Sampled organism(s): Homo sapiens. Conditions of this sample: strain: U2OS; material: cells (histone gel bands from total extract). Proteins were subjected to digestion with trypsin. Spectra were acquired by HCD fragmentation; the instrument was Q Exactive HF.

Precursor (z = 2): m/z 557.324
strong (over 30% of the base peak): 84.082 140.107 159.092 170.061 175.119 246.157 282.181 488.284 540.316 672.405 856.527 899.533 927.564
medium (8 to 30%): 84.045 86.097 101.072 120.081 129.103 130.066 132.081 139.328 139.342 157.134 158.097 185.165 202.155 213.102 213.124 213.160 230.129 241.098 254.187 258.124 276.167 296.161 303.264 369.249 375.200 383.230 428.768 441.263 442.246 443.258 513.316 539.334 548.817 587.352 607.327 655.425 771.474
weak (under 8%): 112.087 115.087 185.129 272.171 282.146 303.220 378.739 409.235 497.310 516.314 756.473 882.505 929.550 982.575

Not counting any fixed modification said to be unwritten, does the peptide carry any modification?
Yes. Present: propionylation on K3 and propionylation on K4.

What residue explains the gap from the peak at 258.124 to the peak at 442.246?
The separation is 184.122, consistent with lysine (K) with propionylation at residue mass 184.121.

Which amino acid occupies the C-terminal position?
Arginine (R)

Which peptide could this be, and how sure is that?
WAK[Propionyl]K[Propionyl]IEAR
P(correct): 90%

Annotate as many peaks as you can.
| m/z | ion |
|---|---|
| 175.119 | y1+ |
| 246.157 | y2+ |
| 375.200 | y3+ |
| 488.284 | y4+ |
| 672.405 | y5+ |
| 856.527 | y6+ |
| 428.768 | y6++ |
| 927.564 | y7+ |
| 258.124 | b2+ |
| 442.246 | b3+ |
| 230.129 | a2+ |
| 548.817 | p-NH3++ |
| 369.249 | int(K[Propionyl]K[Propionyl]) |
| 84.045 | immonium E-H2O |
| 86.097 | immonium L/I |
| 112.087 | immonium R-NH3 |
| 159.092 | immonium W |